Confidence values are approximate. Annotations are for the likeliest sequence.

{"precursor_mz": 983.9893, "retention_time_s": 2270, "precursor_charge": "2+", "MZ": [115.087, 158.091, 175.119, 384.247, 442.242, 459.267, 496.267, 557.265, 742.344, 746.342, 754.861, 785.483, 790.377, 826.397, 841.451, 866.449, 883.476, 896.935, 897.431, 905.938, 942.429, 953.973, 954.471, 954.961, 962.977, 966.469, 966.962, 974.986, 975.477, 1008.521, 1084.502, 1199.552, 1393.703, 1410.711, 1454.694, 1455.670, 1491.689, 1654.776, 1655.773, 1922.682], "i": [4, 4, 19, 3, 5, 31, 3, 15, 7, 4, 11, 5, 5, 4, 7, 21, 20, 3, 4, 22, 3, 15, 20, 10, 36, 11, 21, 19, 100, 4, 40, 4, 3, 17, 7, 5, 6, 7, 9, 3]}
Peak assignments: y1 +R 175.119, y5 459.267, y8 +AD(-h2o)D 742.344, y10 +AE 942.429, y12 +AA 1084.502, y16 1454.694, y18 +AE 1654.776, y19(2+) +R 905.938, b3 +RRA 384.247, b8 883.476, b15(2+) 754.861, b16(2+) +A 790.377, b19(2+) +AAA 896.935, y1-17 158.091, y5-17 442.242, y6-17 557.265, y19-17(2+) 897.431, b4-17 496.267, b8-17 866.449, b10-17 1008.521, b15-17 1491.689, b15-17(2+) 746.342, precursor-18(2+) 974.986, precursor-17(2+) 975.477, y18 13C 1655.773
Best hit: RRAEAAIDAAAEAD(-h2o)DAAAAR
Match probability: 0.65
Other candidates: RRAEAAIDAAAEADD(-h2o)AAAAR [0.20]
The fragments leave the site open.
Precursor neutral mass: 1965.964 Da

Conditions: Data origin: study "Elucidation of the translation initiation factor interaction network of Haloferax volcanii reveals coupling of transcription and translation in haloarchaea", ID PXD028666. The sample analysed here came from Haloferax volcanii. Conditions of this sample: material: cytoplasmic extract, nickel affinity eluate; extract: His6-tag co-affinity isolation, tryptic digest. The proteins had been digested by trypsin. The fragmentation method was HCD, and the measurements were made on LTQ Orbitrap Velos.